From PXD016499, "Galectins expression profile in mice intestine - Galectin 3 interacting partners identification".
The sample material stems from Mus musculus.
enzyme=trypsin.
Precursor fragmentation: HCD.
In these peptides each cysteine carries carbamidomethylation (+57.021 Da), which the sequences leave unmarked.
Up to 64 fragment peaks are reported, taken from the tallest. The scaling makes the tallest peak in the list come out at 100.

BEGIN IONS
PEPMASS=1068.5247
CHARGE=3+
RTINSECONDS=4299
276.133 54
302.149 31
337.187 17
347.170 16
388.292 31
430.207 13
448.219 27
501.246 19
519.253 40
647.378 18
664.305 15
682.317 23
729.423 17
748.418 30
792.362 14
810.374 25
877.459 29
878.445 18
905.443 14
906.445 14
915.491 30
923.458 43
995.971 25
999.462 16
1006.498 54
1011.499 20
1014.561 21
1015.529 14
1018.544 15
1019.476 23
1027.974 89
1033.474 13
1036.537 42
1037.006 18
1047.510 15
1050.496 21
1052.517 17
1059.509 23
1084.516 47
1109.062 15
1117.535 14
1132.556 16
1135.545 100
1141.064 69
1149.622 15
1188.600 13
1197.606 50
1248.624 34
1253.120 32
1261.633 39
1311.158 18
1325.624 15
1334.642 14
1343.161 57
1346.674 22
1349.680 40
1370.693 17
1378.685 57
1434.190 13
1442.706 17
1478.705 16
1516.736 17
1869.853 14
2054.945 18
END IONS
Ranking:
1. ATFQAYQILIGKDM(+15.99)EETIEEETSGDLKK | 99%
Modifications: oxidation on M14
Theoretical neutral mass: 3202.5591 Da
Backbone bonds with an ion: 19 of 27
Measured neutral mass: 3202.552 Da
Order not fixed by the main ion series: A1-F3, D13-E15, S23-D25, L26-K28
Fragment ions:
| m/z | ion |
|---|---|
| 276.133 | internal FQ |
| 302.149 | b3-H2O |
| 347.170 | internal FQA |
| 388.292 | y3 |
| 430.207 | b4-H2O |
| 448.219 | b4 |
| 501.246 | b5-H2O |
| 519.253 | b5 |
| 647.378 | y6 |
| 664.305 | b6-H2O |
| 682.317 | b6 |
| 748.418 | y7 |
| 792.362 | b7-H2O |
| 810.374 | b7 |
| 877.459 | y8 |
| 905.443 | b8-H2O |
| 906.445 | b8-NH3 |
| 923.458 | b8 |
| 995.971 | y18-CH4SO^2 |
| 999.462 | y17^2 |
| 1006.498 | y9 |
| 1018.544 | b9-H2O |
| 1019.476 | y18-NH3^2 |
| 1027.974 | y18^2 |
| 1036.537 | b9 |
| 1052.517 | y19-CH4SO^2 |
| 1084.516 | y19^2 |
| 1109.062 | y20-CH4SO^2 |
| 1117.535 | y10-H2O |
| 1132.556 | y20-NH3^2 |
| 1135.545 | y10 |
| 1141.064 | y20^2 |
| 1149.622 | b10 |
| 1188.600 | y21-H2O^2 |
| 1197.606 | y21^2 |
| 1248.624 | y11 |
| 1253.120 | y22-NH3^2 |
| 1261.633 | y22^2 |
| 1311.158 | y23-CH4SO^2 |
| 1334.642 | y23-NH3^2 |
| 1343.161 | y23^2 |
| 1346.674 | y24-CH4SO^2 |
| 1349.680 | y12 |
| 1378.685 | y24^2 |
| 1434.190 | y25-NH3^2 |
| 1442.706 | y25^2 |
| 1478.705 | y13 |
| 1869.853 | y16 |
| 2054.945 | y18 |